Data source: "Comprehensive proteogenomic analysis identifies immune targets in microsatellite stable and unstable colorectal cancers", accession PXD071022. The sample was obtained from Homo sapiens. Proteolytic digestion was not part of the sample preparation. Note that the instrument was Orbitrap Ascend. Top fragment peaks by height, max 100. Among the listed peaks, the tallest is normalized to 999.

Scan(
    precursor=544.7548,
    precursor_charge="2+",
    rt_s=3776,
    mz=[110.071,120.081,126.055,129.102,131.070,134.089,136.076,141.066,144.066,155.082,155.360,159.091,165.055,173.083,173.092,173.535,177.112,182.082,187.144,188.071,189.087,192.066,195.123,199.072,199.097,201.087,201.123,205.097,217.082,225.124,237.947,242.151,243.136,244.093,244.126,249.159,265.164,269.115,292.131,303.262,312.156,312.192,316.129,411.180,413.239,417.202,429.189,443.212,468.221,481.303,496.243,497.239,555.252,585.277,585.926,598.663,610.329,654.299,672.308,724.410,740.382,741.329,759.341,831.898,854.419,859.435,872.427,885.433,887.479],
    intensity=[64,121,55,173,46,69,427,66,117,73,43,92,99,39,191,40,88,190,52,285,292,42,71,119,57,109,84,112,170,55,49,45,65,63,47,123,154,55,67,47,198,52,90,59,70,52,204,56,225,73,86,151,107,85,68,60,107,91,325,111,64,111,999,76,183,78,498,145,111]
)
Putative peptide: DTLSSGVHSW
Estimated probability: 99%
Mods: none; Theoretical neutral mass: 1087.4934 Da; Error: +1.5 ppm; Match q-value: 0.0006; Source protein: Mitogen-activated protein kinase kinase kinase 14 (MAP3K14, Q99558); Measured neutral mass: 1087.495 Da; Residues the ladder does not order: D1-T2, G6-V7
Peak assignments:
| m/z | ion |
|---|---|
| 110.071 | H immonium |
| 159.091 | W immonium |
| 189.087 | a2 |
| 199.072 | b2-H2O |
| 201.123 | internal LS |
| 205.097 | y1 |
| 217.082 | b2 |
| 292.131 | y2 |
| 312.156 | b3-H2O |
| 411.180 | y3-H2O |
| 417.202 | b4 |
| 429.189 | y3 |
| 585.277 | y5 |
| 654.299 | y6-H2O |
| 672.308 | y6 |
| 741.329 | y7-H2O |
| 759.341 | y7 |
| 854.419 | y8-H2O |
| 872.427 | y8 |